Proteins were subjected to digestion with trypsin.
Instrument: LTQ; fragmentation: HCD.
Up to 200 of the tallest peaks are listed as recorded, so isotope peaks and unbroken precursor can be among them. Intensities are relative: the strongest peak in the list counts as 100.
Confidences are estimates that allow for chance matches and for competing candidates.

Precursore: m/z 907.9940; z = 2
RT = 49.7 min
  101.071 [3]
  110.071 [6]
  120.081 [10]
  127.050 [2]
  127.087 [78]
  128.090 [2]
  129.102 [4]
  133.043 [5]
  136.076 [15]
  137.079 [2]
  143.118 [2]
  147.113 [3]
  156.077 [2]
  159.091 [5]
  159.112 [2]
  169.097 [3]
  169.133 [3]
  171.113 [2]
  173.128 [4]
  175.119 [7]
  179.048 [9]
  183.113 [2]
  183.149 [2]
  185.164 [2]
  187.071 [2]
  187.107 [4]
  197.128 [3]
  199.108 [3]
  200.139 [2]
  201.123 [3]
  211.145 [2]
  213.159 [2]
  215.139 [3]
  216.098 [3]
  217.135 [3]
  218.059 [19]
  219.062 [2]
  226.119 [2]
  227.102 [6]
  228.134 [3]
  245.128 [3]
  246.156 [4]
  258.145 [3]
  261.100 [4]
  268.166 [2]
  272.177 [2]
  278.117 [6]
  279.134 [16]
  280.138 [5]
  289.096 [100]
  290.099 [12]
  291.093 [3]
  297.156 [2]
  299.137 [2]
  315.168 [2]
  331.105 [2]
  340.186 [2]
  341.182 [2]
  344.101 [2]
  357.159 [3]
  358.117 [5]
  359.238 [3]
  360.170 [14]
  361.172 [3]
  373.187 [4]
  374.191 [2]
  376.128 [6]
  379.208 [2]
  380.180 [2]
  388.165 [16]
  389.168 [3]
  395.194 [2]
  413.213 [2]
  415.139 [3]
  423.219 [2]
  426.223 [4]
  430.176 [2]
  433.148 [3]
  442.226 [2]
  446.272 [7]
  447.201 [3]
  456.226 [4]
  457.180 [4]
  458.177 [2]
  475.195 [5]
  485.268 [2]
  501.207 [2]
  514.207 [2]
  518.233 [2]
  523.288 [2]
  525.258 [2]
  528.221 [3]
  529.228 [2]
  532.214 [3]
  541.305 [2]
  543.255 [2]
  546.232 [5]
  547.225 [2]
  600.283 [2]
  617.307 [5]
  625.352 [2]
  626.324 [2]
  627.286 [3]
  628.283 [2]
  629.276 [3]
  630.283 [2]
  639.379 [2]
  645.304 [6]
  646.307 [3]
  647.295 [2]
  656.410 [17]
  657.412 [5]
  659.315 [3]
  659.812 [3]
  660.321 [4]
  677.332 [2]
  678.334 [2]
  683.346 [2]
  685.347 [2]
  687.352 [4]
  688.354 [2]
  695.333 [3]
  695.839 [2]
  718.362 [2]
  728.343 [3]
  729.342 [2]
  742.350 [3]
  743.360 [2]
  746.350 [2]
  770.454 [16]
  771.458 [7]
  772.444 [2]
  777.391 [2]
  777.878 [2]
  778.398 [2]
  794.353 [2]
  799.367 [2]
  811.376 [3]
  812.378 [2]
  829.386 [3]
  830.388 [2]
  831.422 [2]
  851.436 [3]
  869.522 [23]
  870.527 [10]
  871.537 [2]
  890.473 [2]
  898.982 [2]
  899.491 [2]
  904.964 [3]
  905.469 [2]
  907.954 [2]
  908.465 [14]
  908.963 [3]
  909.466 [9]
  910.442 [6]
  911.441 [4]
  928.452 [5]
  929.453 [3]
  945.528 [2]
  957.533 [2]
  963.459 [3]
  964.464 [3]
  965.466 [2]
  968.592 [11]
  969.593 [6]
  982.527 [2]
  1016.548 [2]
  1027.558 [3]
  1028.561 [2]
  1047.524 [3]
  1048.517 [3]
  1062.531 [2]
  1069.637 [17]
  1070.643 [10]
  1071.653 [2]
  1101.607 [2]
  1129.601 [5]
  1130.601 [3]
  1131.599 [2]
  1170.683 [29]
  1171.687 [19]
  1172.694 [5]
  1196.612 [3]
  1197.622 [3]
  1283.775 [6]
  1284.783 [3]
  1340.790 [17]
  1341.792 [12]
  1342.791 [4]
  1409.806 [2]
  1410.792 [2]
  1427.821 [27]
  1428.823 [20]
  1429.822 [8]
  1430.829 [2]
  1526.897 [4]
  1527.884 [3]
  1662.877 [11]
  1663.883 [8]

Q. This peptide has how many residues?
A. Number of residues: 18.

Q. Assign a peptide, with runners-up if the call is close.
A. C[Carbamidomethyl]GAVSGLTTVVNPISLAR - confident, 99%

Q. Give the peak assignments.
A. a(1)+ 133.04; internal AV-CO 143.12; internal VS-CO 159.11; internal VS-H2O 169.10; internal AV 171.11; internal TV-CO 173.13; y(1)+ 175.12; internal TV-H2O 183.11; internal PI-CO 183.15; internal VS 187.11; internal LT-H2O 197.13; internal TV 201.12; internal PI 211.15; internal LT 215.14; b(2)+ 218.06; b(2)+ isotope 219.06; internal GAV 228.13; y(2)+ 246.16; internal AVS 258.15; a(3)+ 261.10; b(3)+ 289.10; b(3)+ isotope 290.10; internal GAVS 315.17; y(3)+ 359.24; a(4)+ 360.17; a(4)+ isotope 361.17; b(4)+ 388.17; b(4)+ isotope 389.17; y(4)+ 446.27; a(5)+ 447.20; b(5)+ 475.20; b(6)-H2O+ 514.21; b(6)+ 532.21; a(7)+ 617.31; b(7)-H2O+ 627.29; y(6)-NH3+ 639.38; b(7)+ 645.30; b(7)+ isotope 646.31; y(6)+ 656.41; y(6)+ isotope 657.41; b(8)-H2O+ 728.34; b(8)-H2O+ isotope 729.34; b(8)+ 746.35; y(7)+ 770.45; y(7)+ isotope 771.46; b(9)-H2O+ 829.39; b(9)-H2O+ isotope 830.39; y(8)+ 869.52; y(8)+ isotope 870.53; y(8)+ 2nd isotope 871.54; parent-H2O++ 898.98; parent-H2O++ isotope 899.49; b(10)-H2O+ 928.45; b(10)-H2O+ isotope 929.45; y(9)+ 968.59; y(9)+ isotope 969.59; y(10)+ 1069.64; y(10)+ isotope 1070.64; y(10)+ 2nd isotope 1071.65; y(11)+ 1170.68; y(11)+ isotope 1171.69; y(11)+ 2nd isotope 1172.69; y(12)+ 1283.78; y(12)+ isotope 1284.78; y(13)+ 1340.79; y(13)+ isotope 1341.79; y(13)+ 2nd isotope 1342.79; y(14)-H2O+ 1409.81; y(14)+ 1427.82; y(14)+ isotope 1428.82; y(14)+ 2nd isotope 1429.82; y(14)+ 3rd isotope 1430.83; y(15)+ 1526.90

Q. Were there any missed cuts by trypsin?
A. None.

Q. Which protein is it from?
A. Isoaspartyl peptidase/L-asparaginase 1 (At5g08100, P50287), residues 93 to 110 (shared; other genes: 3).

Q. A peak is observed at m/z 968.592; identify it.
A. m/z 968.592 is assigned as y(9)+, that is, the last 9 residues (VVNPISLAR), charge 1+.